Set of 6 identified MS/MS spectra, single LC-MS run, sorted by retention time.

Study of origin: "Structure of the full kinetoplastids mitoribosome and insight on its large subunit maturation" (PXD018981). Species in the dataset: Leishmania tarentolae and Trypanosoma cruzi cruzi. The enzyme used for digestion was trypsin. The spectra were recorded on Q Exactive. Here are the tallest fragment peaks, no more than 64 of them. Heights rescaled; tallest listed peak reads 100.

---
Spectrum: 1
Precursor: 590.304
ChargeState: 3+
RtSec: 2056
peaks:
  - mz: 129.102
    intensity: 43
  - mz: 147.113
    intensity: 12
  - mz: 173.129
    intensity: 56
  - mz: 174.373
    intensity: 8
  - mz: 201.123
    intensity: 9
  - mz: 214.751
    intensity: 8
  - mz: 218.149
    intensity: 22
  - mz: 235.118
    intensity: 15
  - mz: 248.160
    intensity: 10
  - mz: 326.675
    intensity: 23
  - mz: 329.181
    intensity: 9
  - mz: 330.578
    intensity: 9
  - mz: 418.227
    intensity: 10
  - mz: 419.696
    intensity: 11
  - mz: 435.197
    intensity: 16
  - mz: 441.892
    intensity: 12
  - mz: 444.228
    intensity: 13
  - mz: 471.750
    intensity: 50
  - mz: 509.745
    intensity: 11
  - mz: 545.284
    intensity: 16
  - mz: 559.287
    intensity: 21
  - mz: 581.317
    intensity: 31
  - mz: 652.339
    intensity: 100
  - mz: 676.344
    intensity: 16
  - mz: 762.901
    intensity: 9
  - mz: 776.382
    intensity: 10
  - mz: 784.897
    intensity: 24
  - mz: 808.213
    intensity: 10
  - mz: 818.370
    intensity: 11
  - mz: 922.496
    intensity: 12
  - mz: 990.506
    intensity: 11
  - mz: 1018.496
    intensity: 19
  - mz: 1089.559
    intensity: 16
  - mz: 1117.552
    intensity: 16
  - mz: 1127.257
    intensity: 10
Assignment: SLKRGQC(+57.02)GMVPHAEAK [high]
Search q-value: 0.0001; Measured neutral mass: 1767.890 Da; Order not fixed by the main ion series: S1-L2, K3-G8, P11-H12, A13-E14
Fragment assignments: y1 +K at 147.113, y2 +A at 218.149, y4 +AE at 418.227, y6 +PH at 652.339, y6++ at 326.675, y14++ at 784.897, b2 +SL at 201.123, b8++ at 444.228, b9 +M at 1018.496, b9++ at 509.745, b10 +V at 1117.552, b10++ at 559.287, b12++ +PH at 676.344, b14++ +AE at 776.382, y1-H2O at 129.102, y3-H2O at 329.181, a2 at 173.129, a10 at 1089.559, internal PH at 235.118, internal PHAE at 435.197

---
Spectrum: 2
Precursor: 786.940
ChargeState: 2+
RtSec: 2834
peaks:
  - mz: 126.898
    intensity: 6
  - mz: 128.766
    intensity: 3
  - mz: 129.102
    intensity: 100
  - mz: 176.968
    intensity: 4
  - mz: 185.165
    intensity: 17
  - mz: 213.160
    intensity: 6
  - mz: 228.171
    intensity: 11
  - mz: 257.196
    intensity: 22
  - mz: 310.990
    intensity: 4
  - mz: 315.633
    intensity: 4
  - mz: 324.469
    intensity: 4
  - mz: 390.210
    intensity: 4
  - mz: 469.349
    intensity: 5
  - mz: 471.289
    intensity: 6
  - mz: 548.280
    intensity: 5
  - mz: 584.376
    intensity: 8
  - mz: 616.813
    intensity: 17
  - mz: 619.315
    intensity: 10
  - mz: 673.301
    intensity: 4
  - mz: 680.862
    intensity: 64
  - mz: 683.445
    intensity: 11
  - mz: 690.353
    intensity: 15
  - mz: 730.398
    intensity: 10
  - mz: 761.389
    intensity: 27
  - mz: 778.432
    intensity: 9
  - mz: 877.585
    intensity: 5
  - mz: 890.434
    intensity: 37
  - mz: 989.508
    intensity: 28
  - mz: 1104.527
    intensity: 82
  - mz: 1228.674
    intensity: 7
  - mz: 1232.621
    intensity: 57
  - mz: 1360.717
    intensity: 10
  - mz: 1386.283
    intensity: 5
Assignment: IVKKDVEAAAASGSAR [very high]
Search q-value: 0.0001; Measured neutral mass: 1571.865 Da; Order not fixed by the main ion series: A11-S12, G13-R16
Fragment assignments: y4 at 390.210, y6 +AS at 548.280, y7 +A at 619.315, y8 +A at 690.353, y9 +A at 761.389, y10 +E at 890.434, y11 +V at 989.508, y12 +D at 1104.527, y13 +K at 1232.621, y13++ at 616.813, y14 +K at 1360.717, y14++ at 680.862, y15++ +V at 730.398, b2 +IV at 213.160, b4 +KK at 469.349, b5 +D at 584.376, b6 +V at 683.445, a2 at 185.165, precursor-NH3++ at 778.432, internal VK at 228.171, internal KK at 257.196, internal VKKD at 471.289

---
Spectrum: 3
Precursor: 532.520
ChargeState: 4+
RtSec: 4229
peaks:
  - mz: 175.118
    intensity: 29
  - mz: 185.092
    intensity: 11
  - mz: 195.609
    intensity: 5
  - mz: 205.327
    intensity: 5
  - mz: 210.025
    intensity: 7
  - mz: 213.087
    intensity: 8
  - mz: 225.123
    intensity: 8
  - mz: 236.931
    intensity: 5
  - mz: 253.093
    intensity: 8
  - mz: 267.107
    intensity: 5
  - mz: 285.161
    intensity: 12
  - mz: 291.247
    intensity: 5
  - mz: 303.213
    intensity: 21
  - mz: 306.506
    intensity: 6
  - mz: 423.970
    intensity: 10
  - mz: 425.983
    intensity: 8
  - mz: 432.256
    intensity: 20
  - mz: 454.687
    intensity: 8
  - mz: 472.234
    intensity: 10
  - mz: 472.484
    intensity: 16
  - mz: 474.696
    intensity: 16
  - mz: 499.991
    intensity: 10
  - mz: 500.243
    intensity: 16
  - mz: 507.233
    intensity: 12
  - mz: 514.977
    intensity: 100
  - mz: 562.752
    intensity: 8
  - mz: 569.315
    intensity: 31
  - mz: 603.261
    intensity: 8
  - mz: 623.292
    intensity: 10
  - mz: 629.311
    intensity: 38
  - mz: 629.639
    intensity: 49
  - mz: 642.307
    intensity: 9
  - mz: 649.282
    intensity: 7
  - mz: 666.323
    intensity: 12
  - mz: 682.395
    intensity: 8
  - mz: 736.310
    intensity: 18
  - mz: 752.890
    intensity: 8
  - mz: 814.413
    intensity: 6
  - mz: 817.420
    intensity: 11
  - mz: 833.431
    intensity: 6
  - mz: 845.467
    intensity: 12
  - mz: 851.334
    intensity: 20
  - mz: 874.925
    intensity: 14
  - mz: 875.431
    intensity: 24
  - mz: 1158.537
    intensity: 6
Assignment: LQHDEMRQPFYIHEKR [very high]
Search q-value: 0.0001; Measured neutral mass: 2126.051 Da; Order not fixed by the main ion series: L1-Q2, M6-F10
Fragment assignments: y1 +R at 175.118, y2 +K at 303.213, y3 +E at 432.256, y4 +H at 569.315, y4++ at 285.161, y5 +I at 682.395, y6 +Y at 845.467, y11++ at 752.890, y12++ +E at 817.420, y13++ +D at 874.925, y14+++ +H at 629.311, y14++++ at 472.234, b2-NH3 at 225.123, b6-H2O at 736.310, y14++++ isotope at 472.484, y14+++ isotope at 629.639, y13++ isotope at 875.431

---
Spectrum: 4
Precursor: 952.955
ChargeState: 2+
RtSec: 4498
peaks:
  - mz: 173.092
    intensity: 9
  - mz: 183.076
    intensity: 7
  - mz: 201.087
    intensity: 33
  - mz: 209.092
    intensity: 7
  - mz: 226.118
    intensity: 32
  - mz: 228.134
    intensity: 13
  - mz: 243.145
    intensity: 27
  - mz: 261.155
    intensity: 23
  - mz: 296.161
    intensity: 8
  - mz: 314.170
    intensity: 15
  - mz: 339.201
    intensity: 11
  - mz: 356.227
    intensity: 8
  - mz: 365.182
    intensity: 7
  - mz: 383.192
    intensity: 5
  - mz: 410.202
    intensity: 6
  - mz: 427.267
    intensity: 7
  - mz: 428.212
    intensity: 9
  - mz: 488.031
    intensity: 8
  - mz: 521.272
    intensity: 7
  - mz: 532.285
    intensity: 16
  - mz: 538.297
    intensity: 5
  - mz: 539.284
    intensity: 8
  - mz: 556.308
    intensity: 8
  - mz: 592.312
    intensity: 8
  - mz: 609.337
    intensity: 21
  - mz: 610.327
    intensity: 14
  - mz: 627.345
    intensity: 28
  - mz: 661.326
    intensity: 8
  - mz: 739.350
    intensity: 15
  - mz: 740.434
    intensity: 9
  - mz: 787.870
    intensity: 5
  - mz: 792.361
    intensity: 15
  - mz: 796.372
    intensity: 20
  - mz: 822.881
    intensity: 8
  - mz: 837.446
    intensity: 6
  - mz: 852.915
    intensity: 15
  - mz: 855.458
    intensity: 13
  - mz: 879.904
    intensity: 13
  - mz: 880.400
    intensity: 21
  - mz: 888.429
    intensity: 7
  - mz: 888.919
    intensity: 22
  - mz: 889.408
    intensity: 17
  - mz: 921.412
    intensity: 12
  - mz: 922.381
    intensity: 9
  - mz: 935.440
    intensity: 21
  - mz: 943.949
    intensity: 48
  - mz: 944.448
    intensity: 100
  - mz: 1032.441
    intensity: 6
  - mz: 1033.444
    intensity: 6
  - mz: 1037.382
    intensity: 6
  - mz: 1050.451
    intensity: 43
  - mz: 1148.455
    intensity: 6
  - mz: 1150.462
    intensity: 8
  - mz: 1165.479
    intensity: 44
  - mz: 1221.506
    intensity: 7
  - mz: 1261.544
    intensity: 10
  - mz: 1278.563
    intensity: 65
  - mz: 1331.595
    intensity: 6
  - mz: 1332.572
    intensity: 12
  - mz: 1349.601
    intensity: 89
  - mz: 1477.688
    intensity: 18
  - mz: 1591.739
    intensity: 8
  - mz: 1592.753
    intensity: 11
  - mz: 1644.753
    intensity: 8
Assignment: EALNKALDEEMERDNK [very high]
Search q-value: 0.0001; Measured neutral mass: 1903.895 Da; Order not fixed by the main ion series: R13-D14
Fragment assignments: y2 +NK at 261.155, y4 +RD at 532.285, y5 +E at 661.326, y6 +M at 792.361, y7 +E at 921.412, y8 +E at 1050.451, y9 +D at 1165.479, y10 +L at 1278.563, y11 +A at 1349.601, y12 +K at 1477.688, y12++ at 739.350, y13 +N at 1591.739, y13++ at 796.372, y14++ +L at 852.915, y15++ +A at 888.429, b2 +EA at 201.087, b3 +L at 314.170, b4 +N at 428.212, b5 +K at 556.308, b6 +A at 627.345, b7 +L at 740.434, b8 +D at 855.458, b14 at 1644.753, b14++ at 822.881, b15++ +N at 879.904, y2-H2O at 243.145, y8-H2O at 1032.441, y9-NH3 at 1148.455, y10-NH3 at 1261.544, y11-H2O at 1331.595, y11-NH3 at 1332.572, b2-H2O at 183.076, b3-H2O at 296.161, b4-H2O at 410.202, b5-H2O at 538.297, b5-NH3 at 539.284, b6-H2O at 609.337, b8-H2O at 837.446, a2 at 173.092, precursor-H2O++ at 943.949, precursor-NH3++ at 944.448, internal LN at 228.134, internal LNK at 356.227, internal ALNK at 427.267, b15++ isotope at 880.400, y8-H2O isotope at 1033.444, y13 isotope at 1592.753

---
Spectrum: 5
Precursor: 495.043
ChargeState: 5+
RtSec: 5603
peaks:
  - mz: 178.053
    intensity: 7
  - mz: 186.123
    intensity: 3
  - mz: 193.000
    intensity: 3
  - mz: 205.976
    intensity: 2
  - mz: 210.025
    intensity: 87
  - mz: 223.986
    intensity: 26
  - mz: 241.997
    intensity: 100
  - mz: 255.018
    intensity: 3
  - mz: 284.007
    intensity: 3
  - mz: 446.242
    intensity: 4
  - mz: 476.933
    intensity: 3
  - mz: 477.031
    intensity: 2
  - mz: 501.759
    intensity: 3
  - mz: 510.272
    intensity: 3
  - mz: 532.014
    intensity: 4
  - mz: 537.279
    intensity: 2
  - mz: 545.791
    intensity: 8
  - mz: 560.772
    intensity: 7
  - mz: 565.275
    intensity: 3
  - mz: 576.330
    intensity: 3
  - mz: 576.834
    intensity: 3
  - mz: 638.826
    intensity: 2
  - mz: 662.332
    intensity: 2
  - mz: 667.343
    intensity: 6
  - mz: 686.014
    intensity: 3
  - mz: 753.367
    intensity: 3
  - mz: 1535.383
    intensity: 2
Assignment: NVDSAAREHGTGWAQLRNEFGR [high]
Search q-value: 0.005; Measured neutral mass: 2470.179 Da; Order not fixed by the main ion series: N1-V2, D3-S4, A6-T11, R17-R22
Fragment assignments: y7++ at 446.242, y8++ +Q at 510.272, y9++ +A at 545.791, y10++ +W at 638.826, y11++ +G at 667.343, y17+++ at 662.332, y18+++ +A at 686.014, y20+++ +DS at 753.367, b16+++ at 565.275, y8-NH3++ at 501.759, y9-NH3++ at 537.279, a2 at 186.123

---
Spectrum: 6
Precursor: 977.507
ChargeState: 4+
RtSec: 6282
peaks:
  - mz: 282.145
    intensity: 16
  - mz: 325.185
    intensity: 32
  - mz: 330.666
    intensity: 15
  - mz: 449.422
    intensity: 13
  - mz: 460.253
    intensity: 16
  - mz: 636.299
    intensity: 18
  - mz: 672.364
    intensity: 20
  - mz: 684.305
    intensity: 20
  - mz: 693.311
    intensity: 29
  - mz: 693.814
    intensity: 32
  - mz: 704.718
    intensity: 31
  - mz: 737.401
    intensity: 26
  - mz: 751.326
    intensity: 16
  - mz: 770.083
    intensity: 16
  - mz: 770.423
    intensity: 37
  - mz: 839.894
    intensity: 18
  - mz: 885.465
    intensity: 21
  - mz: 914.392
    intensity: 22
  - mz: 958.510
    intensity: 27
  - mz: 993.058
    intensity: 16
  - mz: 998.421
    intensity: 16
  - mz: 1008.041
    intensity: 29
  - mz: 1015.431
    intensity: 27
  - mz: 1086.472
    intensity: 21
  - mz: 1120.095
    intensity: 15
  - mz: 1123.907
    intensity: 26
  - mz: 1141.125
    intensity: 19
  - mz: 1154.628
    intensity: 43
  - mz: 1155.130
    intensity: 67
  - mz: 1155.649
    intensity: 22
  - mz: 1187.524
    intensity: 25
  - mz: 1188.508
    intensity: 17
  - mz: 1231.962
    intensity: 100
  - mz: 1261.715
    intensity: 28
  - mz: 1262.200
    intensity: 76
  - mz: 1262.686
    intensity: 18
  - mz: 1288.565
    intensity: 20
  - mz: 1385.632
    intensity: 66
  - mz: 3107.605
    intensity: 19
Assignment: TIPINPQKPFKLHTAGRDDVPPVPTTATYDTEQMK [high]
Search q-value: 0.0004; Measured neutral mass: 3905.999 Da; Order not fixed by the main ion series: T1-V20, P21-V23, T31-K35
Fragment assignments: y5 at 636.299, y6 +D at 751.326, y7 +Y at 914.392, y8 +T at 1015.431, y9 +A at 1086.472, y10 +T at 1187.524, y11 +T at 1288.565, y12 +P at 1385.632, y12++ at 693.311, y15++ +PPV at 839.894, b23++ at 1261.715, y8-NH3 at 998.421, y12-H2O++ at 684.305, b21-H2O++ at 1154.628, b21-NH3++ at 1155.130, internal PIN at 325.185, y12++ isotope at 693.814